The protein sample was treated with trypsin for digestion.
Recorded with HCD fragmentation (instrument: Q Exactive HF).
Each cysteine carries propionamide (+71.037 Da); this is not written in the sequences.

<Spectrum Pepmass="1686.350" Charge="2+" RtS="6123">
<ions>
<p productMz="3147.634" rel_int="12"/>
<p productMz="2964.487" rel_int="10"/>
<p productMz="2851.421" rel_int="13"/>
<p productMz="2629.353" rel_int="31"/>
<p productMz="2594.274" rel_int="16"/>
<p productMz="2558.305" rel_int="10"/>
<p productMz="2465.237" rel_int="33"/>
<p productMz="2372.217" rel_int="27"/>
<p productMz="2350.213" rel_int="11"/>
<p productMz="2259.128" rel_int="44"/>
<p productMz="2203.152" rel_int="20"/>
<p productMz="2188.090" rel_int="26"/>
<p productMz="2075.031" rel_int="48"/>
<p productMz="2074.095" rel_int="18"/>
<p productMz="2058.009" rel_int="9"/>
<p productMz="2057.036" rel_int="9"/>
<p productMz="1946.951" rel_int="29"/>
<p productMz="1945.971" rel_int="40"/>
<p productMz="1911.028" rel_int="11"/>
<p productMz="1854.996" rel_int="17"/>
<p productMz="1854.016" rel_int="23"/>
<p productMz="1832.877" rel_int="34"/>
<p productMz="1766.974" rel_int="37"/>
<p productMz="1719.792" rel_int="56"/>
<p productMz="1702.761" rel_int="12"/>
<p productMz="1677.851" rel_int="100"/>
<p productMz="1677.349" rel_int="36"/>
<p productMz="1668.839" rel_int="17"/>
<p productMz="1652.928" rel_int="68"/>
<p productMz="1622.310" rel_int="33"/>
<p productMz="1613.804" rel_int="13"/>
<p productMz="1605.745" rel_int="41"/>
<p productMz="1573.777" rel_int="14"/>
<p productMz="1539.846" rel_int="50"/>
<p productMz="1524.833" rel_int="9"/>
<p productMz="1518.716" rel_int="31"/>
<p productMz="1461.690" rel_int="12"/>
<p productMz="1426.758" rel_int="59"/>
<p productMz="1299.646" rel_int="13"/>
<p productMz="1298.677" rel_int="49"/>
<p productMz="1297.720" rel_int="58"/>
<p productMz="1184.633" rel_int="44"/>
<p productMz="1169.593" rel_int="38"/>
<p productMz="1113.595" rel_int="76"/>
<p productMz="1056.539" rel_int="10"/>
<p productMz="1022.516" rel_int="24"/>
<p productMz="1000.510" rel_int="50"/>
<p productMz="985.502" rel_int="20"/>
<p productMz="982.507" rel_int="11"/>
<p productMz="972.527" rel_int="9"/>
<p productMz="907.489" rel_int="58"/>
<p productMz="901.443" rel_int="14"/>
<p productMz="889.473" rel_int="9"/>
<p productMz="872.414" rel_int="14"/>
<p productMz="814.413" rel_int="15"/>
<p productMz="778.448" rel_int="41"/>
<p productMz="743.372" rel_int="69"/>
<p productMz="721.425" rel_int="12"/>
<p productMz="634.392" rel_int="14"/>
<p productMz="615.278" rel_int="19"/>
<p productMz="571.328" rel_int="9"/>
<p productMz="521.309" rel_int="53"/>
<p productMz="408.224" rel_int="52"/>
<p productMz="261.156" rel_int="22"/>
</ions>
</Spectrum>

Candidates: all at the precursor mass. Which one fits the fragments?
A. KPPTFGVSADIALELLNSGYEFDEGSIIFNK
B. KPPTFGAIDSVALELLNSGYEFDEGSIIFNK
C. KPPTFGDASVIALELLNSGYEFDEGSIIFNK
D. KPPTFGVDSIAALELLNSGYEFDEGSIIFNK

Choice C (KPPTFGDASVIALELLNSGYEFDEGSIIFNK). b and y ions matched: 40 for A, 37 for B, 43 for C and 37 for D.

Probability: 0.99
Annotated peaks: 1677.851 precursor-NH3++, 1113.595 b(11), 743.372 b(7), 1652.928 b(16), 1426.758 b(14), 907.489 y(8), 1297.720 b(13), 1719.792 y(15), 521.309 y(4), 408.224 y(3), 1000.510 b(10), 1539.846 b(15), 1184.633 b(12), 2259.128 y(20), 1605.745 y(14), 778.448 y(7), 1945.971 y(17), 1169.593 y(10), 1766.974 b(17), 1677.349 precursor-H2O++, 1832.877 y(16), 1622.310 y(30)++, 2465.237 b(23), 2629.353 y(24), 1518.716 y(13), 2372.217 y(21), 2188.090 y(19), 1022.516 y(9), 1854.016 b(18), 261.156 y(2), 2203.152 b(21), 615.278 PPTFGD internal, 2074.095 b(20), 2594.274 b(24), 814.413 b(8), 901.443 b(9), 634.392 y(5), 1573.777 y(29)++, 2851.421 b(27), 1613.804 y(30)-NH3++, 1702.761 y(15)-NH3, 1461.690 y(12), 721.425 y(6), 2350.213 b(22), 982.507 b(10)-H2O, 1911.028 b(19), 2558.305 y(23), 2964.487 b(28), 889.473 y(8)-H2O, 571.328 b(5)